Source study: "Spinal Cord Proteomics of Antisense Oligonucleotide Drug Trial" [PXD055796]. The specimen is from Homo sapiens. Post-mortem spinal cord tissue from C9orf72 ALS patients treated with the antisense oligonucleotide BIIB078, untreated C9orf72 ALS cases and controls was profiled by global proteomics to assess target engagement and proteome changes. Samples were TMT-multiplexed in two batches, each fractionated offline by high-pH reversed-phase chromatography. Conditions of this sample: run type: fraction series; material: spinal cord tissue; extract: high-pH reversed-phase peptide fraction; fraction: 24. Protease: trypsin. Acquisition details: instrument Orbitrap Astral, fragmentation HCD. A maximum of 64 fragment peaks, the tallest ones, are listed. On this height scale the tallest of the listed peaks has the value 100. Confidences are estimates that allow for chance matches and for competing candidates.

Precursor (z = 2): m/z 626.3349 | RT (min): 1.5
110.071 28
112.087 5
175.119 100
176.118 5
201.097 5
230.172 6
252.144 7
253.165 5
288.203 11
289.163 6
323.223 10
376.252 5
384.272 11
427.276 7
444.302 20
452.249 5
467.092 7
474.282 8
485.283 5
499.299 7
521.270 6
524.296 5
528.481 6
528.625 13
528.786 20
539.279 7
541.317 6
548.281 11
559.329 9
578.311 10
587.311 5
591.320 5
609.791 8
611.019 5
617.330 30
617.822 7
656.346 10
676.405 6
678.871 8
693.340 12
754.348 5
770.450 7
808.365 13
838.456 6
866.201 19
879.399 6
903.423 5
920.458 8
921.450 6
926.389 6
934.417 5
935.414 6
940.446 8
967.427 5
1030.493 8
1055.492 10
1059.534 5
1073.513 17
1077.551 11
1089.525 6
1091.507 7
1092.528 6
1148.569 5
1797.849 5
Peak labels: 175.12 = y1, 617.33 = p-H2O 2+, 444.30 = y3, 808.37 = b5, 693.34 = b4, 1077.55 = b7, 578.31 = b3, 656.35 = y5-H2O, 559.33 = y4, 539.28 = b7 2+, 427.28 = y3-NH3, 617.82 = p-NH3 2+, 541.32 = y4-H2O, 921.45 = b6, 1059.53 = b7-H2O, 112.09 = imm(R-NH3), 376.25 = b1
Rank 1: (tmtpro)-ASDDDLRR
Probability correct: 98%
Modifications: a TMTpro tag on the N-terminus; Chemical formula: C44[13C]7H87N15[15N]2O19; Calculated mass: 1250.6540 Da; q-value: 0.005; Protein's organism: Homo sapiens; Measured neutral mass: 1250.655 Da